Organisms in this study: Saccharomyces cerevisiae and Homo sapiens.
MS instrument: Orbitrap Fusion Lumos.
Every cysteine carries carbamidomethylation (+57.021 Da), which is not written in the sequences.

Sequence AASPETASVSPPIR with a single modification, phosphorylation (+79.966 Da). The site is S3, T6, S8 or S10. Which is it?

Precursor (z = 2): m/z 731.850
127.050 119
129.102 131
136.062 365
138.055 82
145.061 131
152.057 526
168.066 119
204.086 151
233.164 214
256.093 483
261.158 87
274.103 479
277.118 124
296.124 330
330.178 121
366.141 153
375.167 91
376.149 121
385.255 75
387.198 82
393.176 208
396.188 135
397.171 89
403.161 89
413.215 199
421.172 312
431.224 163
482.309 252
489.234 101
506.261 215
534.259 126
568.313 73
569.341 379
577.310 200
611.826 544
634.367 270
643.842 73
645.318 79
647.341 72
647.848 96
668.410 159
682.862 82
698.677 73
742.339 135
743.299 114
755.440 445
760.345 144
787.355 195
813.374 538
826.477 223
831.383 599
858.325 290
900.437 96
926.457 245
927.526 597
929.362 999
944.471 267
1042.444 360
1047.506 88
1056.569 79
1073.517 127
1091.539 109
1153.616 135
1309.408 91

S3, not T6, is consistent with y11++ at 577.310, y9 at 927.526 and y11 at 1153.616. The modification must be on S3, not on S8, to fit y7 at 755.440, y8 at 826.477 and y9 at 927.526. The assignment to S3 agrees with y5 at 569.341, y7 at 755.440 and y9 at 927.526, while the assignment to S10 does not. AAS[+79.9663]PETASVSPPIR, modified at S3.

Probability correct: 99%
Fragment assignments:
y3 385.255
y4 482.309
y11-H2O++ 568.313
y5 569.341
y11++ 577.310
y12-H3PO4++ 611.826
y13-H3PO4++ 647.341
y13-H3PO4++ isotope 647.848
y6 668.410
prec-H3PO4++ 682.862
y7 755.440
y8 826.477
y9 927.526
y10 1056.569
y11 1153.616